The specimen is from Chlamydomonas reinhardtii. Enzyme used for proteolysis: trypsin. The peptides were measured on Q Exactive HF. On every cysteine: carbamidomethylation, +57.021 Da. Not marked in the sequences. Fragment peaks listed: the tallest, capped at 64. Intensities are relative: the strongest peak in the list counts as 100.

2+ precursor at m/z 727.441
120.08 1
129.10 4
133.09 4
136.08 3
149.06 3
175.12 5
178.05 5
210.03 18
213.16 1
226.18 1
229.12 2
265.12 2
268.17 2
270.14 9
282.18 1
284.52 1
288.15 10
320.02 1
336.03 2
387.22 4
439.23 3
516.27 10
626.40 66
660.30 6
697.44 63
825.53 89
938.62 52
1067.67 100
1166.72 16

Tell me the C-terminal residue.
Arginine (R)

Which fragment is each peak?
175.12 y1 +R, 626.40 y6, 697.44 y7 +A, 825.53 y8 +K, 938.62 y9 +I, 1067.67 y10 +E, 1166.72 y11 +V, 288.15 b3 +SSL, 387.22 b4 +V, 516.27 b5 +E, 270.14 b3-H2O, 213.16 int. LV, 229.12 int. VE, 268.17 int. PGI

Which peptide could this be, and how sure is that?
SSLVEIKAPGIIAR - secure

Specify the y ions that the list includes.
y1, y6, y7, y8, y9, y10 and y11.

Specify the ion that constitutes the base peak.
You are looking at y10 at m/z 1067.67, which corresponds to the last 10 residues (EIKAPGIIAR), charge 1+.